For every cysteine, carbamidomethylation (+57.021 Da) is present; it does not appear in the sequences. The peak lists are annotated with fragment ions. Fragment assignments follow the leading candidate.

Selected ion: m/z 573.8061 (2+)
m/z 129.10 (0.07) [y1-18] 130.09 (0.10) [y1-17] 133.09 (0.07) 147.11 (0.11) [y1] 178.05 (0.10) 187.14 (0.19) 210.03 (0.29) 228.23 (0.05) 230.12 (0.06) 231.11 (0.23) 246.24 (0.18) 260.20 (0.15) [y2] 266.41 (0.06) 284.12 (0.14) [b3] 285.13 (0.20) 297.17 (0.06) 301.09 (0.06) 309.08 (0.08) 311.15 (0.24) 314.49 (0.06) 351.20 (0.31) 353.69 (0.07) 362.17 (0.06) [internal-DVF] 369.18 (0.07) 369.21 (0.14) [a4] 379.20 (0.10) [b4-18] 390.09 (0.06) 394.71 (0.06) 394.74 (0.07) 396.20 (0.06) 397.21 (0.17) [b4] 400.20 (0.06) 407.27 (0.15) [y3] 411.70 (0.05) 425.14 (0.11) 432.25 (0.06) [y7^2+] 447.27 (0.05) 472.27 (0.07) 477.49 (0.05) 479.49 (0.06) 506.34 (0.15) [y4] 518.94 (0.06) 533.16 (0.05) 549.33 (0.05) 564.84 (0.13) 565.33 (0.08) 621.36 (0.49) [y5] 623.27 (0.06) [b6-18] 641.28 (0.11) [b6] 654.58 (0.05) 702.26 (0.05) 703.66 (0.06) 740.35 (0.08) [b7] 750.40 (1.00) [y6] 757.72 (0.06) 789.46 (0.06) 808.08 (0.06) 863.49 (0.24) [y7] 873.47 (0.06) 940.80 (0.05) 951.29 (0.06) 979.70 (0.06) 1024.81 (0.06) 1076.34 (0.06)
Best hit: (pyro)-QATLEDVFLK (0.99)
Modified residues: cyclisation to pyroglutamate on the N-terminus | Matched intensity: 45% | Bond coverage: 7 of 9 | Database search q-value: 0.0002 | Protein match: ABC transporter, ATP-binding protein (cbdbA773, A0A916KMC8) | Position in protein: 288-297 | Taxon: Dehalococcoides mccartyi | Residues whose order the peaks leave open: Q1-T3

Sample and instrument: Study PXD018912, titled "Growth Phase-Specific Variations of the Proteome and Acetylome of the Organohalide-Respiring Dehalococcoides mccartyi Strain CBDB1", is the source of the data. Sample origin: Dehalococcoides mccartyi CBDB1. Proteins were digested with trypsin.